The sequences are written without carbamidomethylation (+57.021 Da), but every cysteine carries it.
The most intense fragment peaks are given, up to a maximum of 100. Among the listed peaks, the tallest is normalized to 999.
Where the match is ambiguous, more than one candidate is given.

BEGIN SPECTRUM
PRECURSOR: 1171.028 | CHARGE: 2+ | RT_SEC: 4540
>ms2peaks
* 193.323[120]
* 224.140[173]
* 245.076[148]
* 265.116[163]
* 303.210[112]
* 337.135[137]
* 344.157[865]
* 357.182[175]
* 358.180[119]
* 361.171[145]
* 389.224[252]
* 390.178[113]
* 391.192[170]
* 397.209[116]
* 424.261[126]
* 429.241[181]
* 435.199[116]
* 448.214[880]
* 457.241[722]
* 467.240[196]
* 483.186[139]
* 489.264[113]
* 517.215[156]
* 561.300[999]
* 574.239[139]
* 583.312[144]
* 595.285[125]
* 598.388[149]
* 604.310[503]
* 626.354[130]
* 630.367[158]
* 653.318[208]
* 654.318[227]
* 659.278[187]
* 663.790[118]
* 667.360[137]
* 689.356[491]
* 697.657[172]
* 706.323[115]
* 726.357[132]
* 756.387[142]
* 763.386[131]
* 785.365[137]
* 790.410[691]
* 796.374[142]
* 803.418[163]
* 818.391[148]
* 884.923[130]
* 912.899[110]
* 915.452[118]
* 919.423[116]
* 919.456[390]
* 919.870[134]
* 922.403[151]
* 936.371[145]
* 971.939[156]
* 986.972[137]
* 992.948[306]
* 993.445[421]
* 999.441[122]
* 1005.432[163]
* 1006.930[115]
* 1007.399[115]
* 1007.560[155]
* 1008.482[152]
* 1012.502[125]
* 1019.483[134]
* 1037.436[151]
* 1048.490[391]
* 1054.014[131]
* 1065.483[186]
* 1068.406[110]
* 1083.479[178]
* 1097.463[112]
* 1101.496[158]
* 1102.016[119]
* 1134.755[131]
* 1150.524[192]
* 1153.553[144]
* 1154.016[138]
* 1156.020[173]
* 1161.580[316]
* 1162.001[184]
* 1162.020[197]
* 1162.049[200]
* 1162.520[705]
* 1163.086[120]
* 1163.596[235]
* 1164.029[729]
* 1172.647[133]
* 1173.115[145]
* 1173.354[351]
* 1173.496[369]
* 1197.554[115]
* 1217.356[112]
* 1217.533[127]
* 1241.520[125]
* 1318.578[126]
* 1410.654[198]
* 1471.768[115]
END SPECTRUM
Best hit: DQLCGPLFDEFESHQIYSR (fairly confident, 90%)
Modified residues: only the fixed ones
Chemical formula: C103H149N27O34S
Backbone bonds with an ion: 6 of 18
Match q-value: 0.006
Protein match: Amine oxidase domain-containing protein (XAT740_LOCUS53691, A0A816E217)
Precursor neutral mass: 2340.041 Da
Peak annotations:
803.418 y6+
1019.483 y8+
1410.654 y11+
992.948 y16++
357.182 b3+
517.215 b4+
574.239 b5+
1162.020 parent-H2O++
1162.520 parent-NH3++
993.445 y16++ iso1

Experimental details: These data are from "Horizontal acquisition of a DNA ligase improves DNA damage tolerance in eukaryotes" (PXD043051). Sample species: Adineta vaga. Experimental condition: material: whole animal soluble protein extract. Protease for the digest: trypsin. Analysis was carried out on timsTOF Pro.